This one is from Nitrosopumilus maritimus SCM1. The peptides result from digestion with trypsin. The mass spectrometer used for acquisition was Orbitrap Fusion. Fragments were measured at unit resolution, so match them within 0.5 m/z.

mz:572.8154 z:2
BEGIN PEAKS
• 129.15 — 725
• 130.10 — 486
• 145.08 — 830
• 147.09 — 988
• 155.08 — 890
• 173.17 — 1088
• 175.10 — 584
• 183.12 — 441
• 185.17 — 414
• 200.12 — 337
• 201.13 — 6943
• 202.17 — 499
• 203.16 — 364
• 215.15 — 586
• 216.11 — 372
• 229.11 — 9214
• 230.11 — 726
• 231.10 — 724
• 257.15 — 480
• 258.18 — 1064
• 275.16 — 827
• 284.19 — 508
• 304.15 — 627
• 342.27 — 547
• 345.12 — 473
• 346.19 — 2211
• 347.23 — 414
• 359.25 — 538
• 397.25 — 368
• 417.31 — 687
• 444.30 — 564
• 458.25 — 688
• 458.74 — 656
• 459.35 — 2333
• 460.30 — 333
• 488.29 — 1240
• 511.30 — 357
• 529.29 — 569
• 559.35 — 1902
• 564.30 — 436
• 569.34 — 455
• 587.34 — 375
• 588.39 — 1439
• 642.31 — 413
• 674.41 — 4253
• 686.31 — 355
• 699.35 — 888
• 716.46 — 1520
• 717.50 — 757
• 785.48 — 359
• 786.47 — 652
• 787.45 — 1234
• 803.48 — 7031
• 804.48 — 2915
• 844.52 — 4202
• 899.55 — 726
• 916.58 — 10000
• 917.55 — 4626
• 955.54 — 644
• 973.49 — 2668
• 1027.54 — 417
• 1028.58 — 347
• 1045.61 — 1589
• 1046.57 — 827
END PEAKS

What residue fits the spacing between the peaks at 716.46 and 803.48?
Gap: 87.02 | Match: serine (S) | Residue mass: 87.03

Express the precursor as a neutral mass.
Using (m/z − 1.00728) × 2, the mass is 1143.616 Da.

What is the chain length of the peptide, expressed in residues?
It has 10 residues.

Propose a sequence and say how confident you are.
1. VELSQELAQK [0.99]

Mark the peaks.
| m/z | ion |
|---|---|
| 916.58 | y8+ |
| 229.11 | b2+ |
| 803.48 | y7+ |
| 201.13 | a2+ |
| 917.55 | y8+ isotope |
| 804.48 | y7+ isotope |
| 459.35 | y4+ |
| 346.19 | y3+ |
| 1045.61 | y9+ |
| 716.46 | y6+ |
| 588.39 | y5+ |
| 258.18 | y2-NH3+ |
| 147.09 | y1+ |
| 699.35 | y6-NH3+ |
| 275.16 | y2+ |
| 1046.57 | y9+ isotope |
| 717.50 | y6+ isotope |
| 899.55 | y8-NH3+ |
| 129.15 | y1-H2O+ |
| 786.47 | y7-NH3+ |
| 342.27 | b3+ |
| 257.15 | y2-H2O+ |
| 1027.54 | y9-H2O+ |
| 785.48 | y7-H2O+ |
| 686.31 | b6+ |
| 460.30 | y4+ isotope |